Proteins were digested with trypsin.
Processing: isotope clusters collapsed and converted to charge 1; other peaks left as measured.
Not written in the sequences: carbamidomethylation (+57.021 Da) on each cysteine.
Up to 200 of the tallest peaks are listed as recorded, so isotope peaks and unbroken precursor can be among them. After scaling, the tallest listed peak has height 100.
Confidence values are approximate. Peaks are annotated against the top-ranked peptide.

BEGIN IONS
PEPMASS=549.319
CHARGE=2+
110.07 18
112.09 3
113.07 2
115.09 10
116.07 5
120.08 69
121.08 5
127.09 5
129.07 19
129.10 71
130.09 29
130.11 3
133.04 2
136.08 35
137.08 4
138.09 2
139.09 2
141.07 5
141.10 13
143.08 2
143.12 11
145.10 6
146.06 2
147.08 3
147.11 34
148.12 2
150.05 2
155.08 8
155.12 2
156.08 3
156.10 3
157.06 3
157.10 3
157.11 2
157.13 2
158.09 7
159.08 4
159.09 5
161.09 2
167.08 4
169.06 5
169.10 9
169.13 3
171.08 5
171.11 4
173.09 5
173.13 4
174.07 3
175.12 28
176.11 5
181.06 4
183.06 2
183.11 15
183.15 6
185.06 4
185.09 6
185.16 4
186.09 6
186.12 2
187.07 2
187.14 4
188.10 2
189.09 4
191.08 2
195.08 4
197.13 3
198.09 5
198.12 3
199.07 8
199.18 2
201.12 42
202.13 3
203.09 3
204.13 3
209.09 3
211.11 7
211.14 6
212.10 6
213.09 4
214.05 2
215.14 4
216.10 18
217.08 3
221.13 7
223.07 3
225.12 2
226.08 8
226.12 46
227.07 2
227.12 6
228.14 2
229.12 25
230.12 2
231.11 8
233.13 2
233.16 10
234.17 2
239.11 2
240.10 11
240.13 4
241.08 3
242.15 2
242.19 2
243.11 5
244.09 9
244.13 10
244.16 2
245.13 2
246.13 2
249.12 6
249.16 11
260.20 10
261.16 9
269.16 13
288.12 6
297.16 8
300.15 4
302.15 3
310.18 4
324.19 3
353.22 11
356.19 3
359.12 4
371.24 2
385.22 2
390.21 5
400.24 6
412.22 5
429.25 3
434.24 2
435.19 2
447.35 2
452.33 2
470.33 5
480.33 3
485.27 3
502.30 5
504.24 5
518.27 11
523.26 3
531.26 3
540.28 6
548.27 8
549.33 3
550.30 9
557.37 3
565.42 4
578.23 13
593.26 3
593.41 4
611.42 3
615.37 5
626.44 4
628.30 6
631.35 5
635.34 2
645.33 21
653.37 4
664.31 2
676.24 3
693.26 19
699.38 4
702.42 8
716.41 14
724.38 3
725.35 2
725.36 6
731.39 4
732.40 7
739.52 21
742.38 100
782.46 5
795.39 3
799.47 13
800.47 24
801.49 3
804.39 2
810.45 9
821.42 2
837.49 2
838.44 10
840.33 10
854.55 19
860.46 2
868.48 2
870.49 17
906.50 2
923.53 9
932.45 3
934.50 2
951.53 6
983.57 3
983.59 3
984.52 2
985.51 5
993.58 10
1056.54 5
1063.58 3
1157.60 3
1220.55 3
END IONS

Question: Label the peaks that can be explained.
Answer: 147.11 -> y1, 260.20 -> y2, 470.33 -> y4, 626.44 -> y5, 739.52 -> y6, 854.55 -> y7, 983.59 -> y8, 244.09 -> b2, 359.12 -> b3, 628.30 -> b5, 725.36 -> b6, 838.44 -> b7, 951.53 -> b8, 129.10 -> y1-H2O, 130.09 -> y1-NH3, 242.19 -> y2-H2O, 226.08 -> b2-H2O, 227.07 -> b2-NH3, 821.42 -> b7-NH3, 934.50 -> b8-NH3, 216.10 -> a2, 810.45 -> a7, 923.53 -> a8, 112.09 -> immonium R-NH3, 130.11 -> y1-H2O isotope, 148.12 -> y1 isotope

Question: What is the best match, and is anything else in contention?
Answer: NEDLRPLLK
Certainty: 0.95

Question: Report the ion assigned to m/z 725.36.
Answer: The peak at m/z 725.36 is the ion b6, which here means the first 6 residues (NEDLRP), charge 1+.

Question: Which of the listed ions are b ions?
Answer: b2, b3, b5, b6, b7 and b8.

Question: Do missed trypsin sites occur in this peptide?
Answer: Missed sites: 0.